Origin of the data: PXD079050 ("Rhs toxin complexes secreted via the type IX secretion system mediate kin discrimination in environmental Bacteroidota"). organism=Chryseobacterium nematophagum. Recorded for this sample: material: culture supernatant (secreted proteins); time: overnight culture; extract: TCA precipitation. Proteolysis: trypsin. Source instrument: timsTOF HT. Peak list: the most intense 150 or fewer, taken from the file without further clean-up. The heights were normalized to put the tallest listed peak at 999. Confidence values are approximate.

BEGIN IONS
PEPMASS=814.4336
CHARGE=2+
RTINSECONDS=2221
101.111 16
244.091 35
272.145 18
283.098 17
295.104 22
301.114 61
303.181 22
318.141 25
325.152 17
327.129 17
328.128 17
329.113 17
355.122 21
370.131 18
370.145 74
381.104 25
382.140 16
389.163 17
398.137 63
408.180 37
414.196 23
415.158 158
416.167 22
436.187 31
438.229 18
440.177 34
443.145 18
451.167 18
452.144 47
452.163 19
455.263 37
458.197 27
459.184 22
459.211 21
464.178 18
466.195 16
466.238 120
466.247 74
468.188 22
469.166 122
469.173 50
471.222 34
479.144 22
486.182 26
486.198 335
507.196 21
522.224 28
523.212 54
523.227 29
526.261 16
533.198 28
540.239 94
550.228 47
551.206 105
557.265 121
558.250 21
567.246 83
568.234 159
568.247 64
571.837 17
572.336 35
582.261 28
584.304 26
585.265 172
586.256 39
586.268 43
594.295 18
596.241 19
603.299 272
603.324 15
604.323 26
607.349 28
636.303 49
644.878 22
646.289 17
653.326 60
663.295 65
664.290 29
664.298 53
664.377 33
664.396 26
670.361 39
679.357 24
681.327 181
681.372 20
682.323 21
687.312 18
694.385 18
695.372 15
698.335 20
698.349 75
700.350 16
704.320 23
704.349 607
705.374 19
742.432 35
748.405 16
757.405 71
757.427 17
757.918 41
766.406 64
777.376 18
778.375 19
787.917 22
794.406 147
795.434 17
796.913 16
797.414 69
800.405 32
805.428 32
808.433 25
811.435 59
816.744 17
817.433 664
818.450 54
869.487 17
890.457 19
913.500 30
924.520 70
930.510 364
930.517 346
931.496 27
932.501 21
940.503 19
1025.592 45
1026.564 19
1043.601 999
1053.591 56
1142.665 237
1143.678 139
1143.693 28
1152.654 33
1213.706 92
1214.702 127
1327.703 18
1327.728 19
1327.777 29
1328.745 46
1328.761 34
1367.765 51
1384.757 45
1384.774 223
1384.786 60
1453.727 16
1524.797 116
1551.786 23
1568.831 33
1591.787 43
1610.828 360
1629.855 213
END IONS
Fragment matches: 303.181 (y2+), 466.238 (y3+), 603.299 (y4+), 704.349 (y5+), 817.433 (y6+), 930.517 (y7+), 1043.601 (y8+), 1142.665 (y9+), 571.837 (y9++), 1213.706 (y10+), 607.349 (y10++), 1327.728 (y11+), 664.377 (y11++), 1384.774 (y12+), 757.405 (y13++), 244.091 (b2+), 301.114 (b3+), 415.158 (b4+), 486.198 (b5+), 585.265 (b6+), 698.349 (b7+), 811.435 (b8+), 924.520 (b9+), 1453.727 (b13+), 687.312 (y5-NH3+), 800.405 (y6-NH3+), 913.500 (y7-NH3+), 1025.592 (y8-H2O+), 1026.564 (y8-NH3+), 1367.765 (y12-NH3+), 748.405 (y13-H2O++), 398.137 (b4-NH3+), 468.188 (b5-H2O+), 469.166 (b5-NH3+), 567.246 (b6-H2O+), 568.234 (b6-NH3+), 681.327 (b7-NH3+), 794.406 (b8-NH3+), 458.197 (a5+), 557.265 (a6+), 805.428 (parent-H2O++), 568.247 (b6-H2O+ isotope), 586.268 (b6+ isotope), 1143.678 (y9+ isotope), 1214.702 (y10+ isotope)
Assignment: NEGNAVLLITHYQR
Match probability: 99%
Elemental formula: C71H114N22O22; Share of listed intensity explained: 60%; Bonds covered: 13 of 13; Protein match: Fe-S cluster assembly ATPase SufC (sufC, A0A3M7TCE6)